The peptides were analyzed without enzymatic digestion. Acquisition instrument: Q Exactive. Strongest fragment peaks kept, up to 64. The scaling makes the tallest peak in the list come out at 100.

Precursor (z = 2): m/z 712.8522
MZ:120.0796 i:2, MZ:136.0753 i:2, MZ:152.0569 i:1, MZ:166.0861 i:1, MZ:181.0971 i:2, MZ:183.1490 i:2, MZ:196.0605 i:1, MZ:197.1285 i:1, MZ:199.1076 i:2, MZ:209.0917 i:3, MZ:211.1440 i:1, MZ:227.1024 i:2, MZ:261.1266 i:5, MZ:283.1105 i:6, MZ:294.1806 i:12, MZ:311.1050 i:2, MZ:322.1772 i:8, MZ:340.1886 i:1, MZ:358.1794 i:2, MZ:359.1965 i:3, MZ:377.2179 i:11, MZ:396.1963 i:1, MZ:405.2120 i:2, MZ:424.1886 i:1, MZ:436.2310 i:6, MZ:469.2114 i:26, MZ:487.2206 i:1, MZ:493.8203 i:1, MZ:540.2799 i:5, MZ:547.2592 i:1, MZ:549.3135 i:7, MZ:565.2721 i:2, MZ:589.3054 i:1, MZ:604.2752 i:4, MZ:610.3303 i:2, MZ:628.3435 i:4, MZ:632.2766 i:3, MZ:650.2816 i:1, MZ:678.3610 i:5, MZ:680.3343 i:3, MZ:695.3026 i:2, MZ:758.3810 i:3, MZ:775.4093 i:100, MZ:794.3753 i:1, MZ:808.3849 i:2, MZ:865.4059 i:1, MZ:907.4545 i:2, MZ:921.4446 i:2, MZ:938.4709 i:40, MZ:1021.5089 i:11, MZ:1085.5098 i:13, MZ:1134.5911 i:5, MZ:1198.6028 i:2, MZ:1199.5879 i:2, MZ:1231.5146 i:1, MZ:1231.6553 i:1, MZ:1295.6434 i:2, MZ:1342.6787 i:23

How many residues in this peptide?
It contains 11 residues.

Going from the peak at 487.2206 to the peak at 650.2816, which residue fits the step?
The interval measures 163.0610 and matches tyrosine (Y), residue mass 163.0633.

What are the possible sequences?
  EPIM(+15.99)YPEINRF, probability 0.99

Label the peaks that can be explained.
| m/z | ion |
|---|---|
| 775.4093 | y(6) |
| 938.4709 | y(7) |
| 469.2114 | b(4)-H2O |
| 1085.5098 | y(8) |
| 1021.5089 | y(8)-CH4SO |
| 322.1772 | b(3)-H2O |
| 549.3135 | y(4) |
| 436.2310 | y(3) |
| 283.1105 | internal M(+15.99)Y-CO |
| 1134.5911 | y(9)-CH4SO |
| 261.1266 | internal IM(+15.99) |
| 678.3610 | y(5) |
| 758.3810 | y(6)-NH3 |
| 209.0917 | b(2)-H2O |
| 632.2766 | b(5)-H2O |
| 227.1024 | b(2) |
| 136.0753 | immonium Y |
| 1198.6028 | y(9) |
| 199.1076 | a(2) |
| 183.1490 | internal PI-CO |
| 358.1794 | internal PIM(+15.99) |
| 610.3303 | internal PEINR |
| 1295.6434 | y(10) |
| 120.0796 | immonium F |
| 921.4446 | y(7)-NH3 |
| 311.1050 | internal M(+15.99)Y |
| 487.2206 | b(4) |
| 424.1886 | internal IM(+15.99)Y |
| 650.2816 | b(5) |
| 211.1440 | internal PI |
| 340.1886 | b(3) |
| 166.0861 | y(1) |